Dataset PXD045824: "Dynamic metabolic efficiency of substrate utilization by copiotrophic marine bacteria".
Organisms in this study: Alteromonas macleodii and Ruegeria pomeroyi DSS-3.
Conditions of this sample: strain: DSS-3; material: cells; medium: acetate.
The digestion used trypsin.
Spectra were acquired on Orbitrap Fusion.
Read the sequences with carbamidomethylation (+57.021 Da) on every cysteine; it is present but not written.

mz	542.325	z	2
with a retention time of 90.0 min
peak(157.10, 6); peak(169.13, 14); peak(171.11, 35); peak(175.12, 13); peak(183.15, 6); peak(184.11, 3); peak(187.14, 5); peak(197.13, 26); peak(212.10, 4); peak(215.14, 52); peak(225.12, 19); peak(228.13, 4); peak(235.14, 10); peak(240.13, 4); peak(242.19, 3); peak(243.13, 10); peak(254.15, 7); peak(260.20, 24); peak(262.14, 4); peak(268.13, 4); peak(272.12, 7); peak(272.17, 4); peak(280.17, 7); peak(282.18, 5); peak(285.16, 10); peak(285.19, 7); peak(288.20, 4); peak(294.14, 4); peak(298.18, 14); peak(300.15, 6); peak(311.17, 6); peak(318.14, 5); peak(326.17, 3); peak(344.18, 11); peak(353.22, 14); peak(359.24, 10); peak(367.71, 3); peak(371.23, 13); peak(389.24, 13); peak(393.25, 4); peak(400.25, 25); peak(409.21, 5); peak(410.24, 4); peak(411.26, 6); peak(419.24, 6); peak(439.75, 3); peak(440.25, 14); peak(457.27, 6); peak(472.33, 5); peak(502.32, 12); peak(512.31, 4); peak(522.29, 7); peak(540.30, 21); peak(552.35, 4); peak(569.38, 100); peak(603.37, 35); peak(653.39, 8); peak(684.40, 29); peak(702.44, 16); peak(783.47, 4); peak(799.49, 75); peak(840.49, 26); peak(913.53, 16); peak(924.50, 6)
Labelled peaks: y2+ +LK (260.20) | y3+ +E (389.24) | y4+ +L (502.32) | y5+ +T (603.37) | y6+ +V (702.44) | y7+ +P (799.49) | y7++ (400.25) | y8+ +N (913.53) | y8++ (457.27) | b2+ +GL (171.11) | b3+ +N (285.16) | y2-H2O+ (242.19) | y3-H2O+ (371.23) | b3-NH3+ (268.13) | internal PVT-H2O (280.17) | internal PVT (298.18) | internal NPV (311.17) | internal TLE-H2O (326.17) | internal TLE (344.18) | internal PVTL (411.26) | internal PVTLE (540.30) | internal PVTLEL (653.39)
Candidate: GLNPVTLELK (very high)
Molecular formula: C49H86N12O15 | Calculated mass: 1082.6336 Da | Explained intensity: 44% | Cleavages seen: 7 of 9 | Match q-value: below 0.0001 | Source protein: PaxA, putative (SPO0227, Q5LX13) | Protein positions: 23-32 | Stretches of unproven order: G1-L2, L9-K10
Looks chimeric with: ELGVDPIALR (2+), giving y1+ (175.12) | b2+ (243.13) | y2+ (288.20) | b3+ (300.15) | y3+ (359.24) | y4+ (472.33) | y5+ (569.38) | y6+ (684.40) | y7+ (783.47) | y8+ (840.49)